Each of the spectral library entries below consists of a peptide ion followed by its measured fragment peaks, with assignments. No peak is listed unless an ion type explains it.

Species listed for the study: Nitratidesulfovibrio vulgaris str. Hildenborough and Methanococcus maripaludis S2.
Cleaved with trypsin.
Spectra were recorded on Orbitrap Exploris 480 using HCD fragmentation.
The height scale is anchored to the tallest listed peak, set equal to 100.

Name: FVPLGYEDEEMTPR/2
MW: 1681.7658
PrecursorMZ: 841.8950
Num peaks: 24
120.081 26 immonium F
136.076 8 immonium Y
175.119 6 y1
219.150 34 a2
247.145 12 b2
255.147 4 y2-NH3
268.166 17 int(PLG)
272.172 13 y2
373.222 9 y3
431.232 7 int(PLGY)
504.261 9 y4
633.299 9 y5
670.293 5 y11++
710.315 4 y12-NH3++
718.823 100 y12++
762.348 16 y6
768.361 4 y13++
877.375 24 y7
988.400 4 y8-H2O
1006.417 33 y8
1169.479 19 y9
1226.502 96 y10
1339.590 21 y11
1436.644 34 y12
Conf.: confident, 99%

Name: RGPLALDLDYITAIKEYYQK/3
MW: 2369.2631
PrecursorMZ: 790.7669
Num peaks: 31
101.071 11 immonium Q
102.055 10 immonium E
129.102 100 y1-H2O
130.086 12 y1-NH3
136.076 93 immonium Y
147.113 32 y1
258.146 10 y2-NH3
268.167 10 int(GPL)
476.270 11 b9++
495.304 11 b5
572.312 11 y9++
572.816 11 y9++ isotope
601.303 14 y4
608.389 9 b6
655.861 11 b12-H2O++
656.364 19 b12-NH3++
723.422 23 b7
730.345 10 y5
748.411 9 b14-NH3++
819.472 10 b8-NH3
858.431 27 y6
923.536 13 a9
951.527 64 b9
971.525 19 y7
972.535 22 y7 isotope
1042.568 10 y8
1043.578 13 y8 isotope
1114.588 38 b10
1143.604 31 y9
1227.654 9 b11
1399.772 9 b13
Conf.: confident, 99%

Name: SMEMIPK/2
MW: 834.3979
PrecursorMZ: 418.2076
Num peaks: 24
101.108 1 immonium K
102.055 2 immonium E
104.053 6 immonium M
129.102 17 y1-H2O
130.087 4 y1-NH3
147.113 14 y1
191.085 59 a2
219.080 16 b2
226.155 13 y2-H2O
233.095 6 int(ME-CO)
243.080 1 int(ME-H2O)
244.166 100 y2
261.091 17 int(ME)
348.124 12 b3
357.250 8 y3
374.175 2 int(EMI)
374.690 3 y6++
392.133 4 int(MEM)
479.162 2 b4
488.291 10 y4
505.214 1 int(MEMI)
599.322 9 y5-H2O
617.334 46 y5
748.375 6 y6
Conf.: confident, 99%

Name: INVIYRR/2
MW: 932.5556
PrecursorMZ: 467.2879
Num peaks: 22
112.088 11 immonium R-NH3
136.076 6 immonium Y
175.120 58 y1
200.140 8 a2
211.110 7 b2-NH3
228.135 66 b2
304.189 7 y4++
327.205 20 b3
353.722 13 y5++
402.237 100 y6-NH3++
410.745 60 y6++
458.282 8 precursor-H2O++
458.776 16 precursor-NH3++
477.261 28 y3-NH3
494.285 22 y3
590.344 35 y4-NH3
607.371 30 y4
689.410 31 y5-NH3
706.433 21 y5
759.457 21 b6
803.456 42 y6-NH3
820.488 20 y6
Conf.: confident, 98%

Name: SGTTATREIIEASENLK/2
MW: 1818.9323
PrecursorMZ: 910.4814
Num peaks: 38
129.103 100 y1-H2O
129.114 7 immonium R
130.087 27 y1-NH3
147.113 48 y1
260.197 32 y2
331.127 11 int(SEN)
357.217 20 y3-NH3
374.241 38 y3
503.285 11 y4
573.288 7 y5-NH3
580.307 17 b11++
590.318 23 y5
606.817 8 b12-H2O++
615.826 13 b12++
650.335 17 b13-H2O++
659.337 9 b13++
661.355 30 y6
675.346 8 b7
714.862 16 b14-H2O++
771.887 8 b15-H2O++
780.891 10 b15++
790.393 27 y7
804.398 13 b8
837.427 31 b16++
886.460 8 y8-NH3
889.476 15 a9
901.471 66 precursor-H2O++
903.484 20 y8
917.474 41 b9
1002.565 8 a10
1030.557 56 b10
1145.613 8 y10
1159.595 59 b11
1230.632 52 b12
1317.664 18 b13
1446.707 49 b14
1560.746 37 b15
1673.866 23 b16
Conf.: confident, 99%